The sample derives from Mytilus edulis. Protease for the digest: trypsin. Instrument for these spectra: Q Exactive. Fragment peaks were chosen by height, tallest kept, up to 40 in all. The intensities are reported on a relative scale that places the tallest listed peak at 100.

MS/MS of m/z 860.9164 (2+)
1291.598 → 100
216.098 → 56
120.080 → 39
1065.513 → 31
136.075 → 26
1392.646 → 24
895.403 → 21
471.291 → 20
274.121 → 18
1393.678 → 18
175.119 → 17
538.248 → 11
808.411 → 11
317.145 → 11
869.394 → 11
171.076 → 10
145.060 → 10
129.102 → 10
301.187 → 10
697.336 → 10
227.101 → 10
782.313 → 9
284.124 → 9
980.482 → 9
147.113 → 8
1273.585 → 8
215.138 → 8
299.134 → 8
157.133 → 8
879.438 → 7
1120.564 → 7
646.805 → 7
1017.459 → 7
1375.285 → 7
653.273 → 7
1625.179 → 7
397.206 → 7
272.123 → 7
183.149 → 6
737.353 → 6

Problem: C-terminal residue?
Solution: Lysine (K)

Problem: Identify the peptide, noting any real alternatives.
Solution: {"SGAITPEGLIEDDFEK": "confident"}

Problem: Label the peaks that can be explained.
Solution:
m/z 120.080: immonium F
m/z 129.102: y1-H2O
m/z 145.060: b2
m/z 147.113: y1
m/z 215.138: int. IT
m/z 216.098: b3
m/z 227.101: int. PE
m/z 284.124: int. PEG
m/z 397.206: int. PEGL
m/z 538.248: y4
m/z 653.273: y5
m/z 782.313: y6
m/z 808.411: b9-H2O
m/z 895.403: y7
m/z 1065.513: y9
m/z 1273.585: y11-H2O
m/z 1291.598: y11
m/z 1392.646: y12